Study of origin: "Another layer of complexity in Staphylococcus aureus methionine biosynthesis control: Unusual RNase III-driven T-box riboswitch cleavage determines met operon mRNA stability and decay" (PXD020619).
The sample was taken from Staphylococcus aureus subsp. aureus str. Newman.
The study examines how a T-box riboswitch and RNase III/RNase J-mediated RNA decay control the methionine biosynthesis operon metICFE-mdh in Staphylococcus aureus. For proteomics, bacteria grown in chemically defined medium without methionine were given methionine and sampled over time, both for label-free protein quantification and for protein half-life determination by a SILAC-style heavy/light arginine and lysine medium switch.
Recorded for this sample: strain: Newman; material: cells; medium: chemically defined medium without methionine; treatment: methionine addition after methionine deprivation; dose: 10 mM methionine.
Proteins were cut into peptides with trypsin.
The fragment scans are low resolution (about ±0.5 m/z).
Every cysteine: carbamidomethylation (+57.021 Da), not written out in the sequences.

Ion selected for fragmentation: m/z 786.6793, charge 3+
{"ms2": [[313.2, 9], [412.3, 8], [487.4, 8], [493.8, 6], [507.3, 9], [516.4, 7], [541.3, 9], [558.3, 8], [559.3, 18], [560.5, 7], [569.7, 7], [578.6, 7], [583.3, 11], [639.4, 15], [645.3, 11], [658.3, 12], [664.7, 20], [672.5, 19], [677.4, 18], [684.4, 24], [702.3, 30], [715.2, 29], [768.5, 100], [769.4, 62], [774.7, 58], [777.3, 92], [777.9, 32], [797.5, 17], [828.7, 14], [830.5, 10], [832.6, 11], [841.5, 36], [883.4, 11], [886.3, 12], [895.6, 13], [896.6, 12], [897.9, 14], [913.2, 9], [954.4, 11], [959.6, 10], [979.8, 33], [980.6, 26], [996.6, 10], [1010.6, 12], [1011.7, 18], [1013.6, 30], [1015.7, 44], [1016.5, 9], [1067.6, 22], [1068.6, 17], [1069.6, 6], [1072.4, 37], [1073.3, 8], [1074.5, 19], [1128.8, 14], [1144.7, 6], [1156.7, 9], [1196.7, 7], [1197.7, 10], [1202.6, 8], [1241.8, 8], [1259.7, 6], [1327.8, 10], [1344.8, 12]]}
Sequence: ELR[+10.0083]ELEDNFQDEQGEDTDR[+10.0083]
Certainty: 90%
Formula: C82[13C]12H144N20[15N]8O42; Calculated mass: 2357.0158 Da; Mass error: +0.1 ppm; Bonds covered: 8 of 18; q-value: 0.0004; Protein: Chaperone protein ClpB (clpB, Q99VB5); Neutral mass: 2357.016 Da
Peak labels: 516.4 y4, 645.3 y5, 702.3 y6, 830.5 y7, 959.6 y8, 1074.5 y9, 1202.6 y10, 1156.7 b9, 578.6 b9(2+), 828.7 b13(2+), 979.8 b16(2+), 569.7 b9-H2O(2+)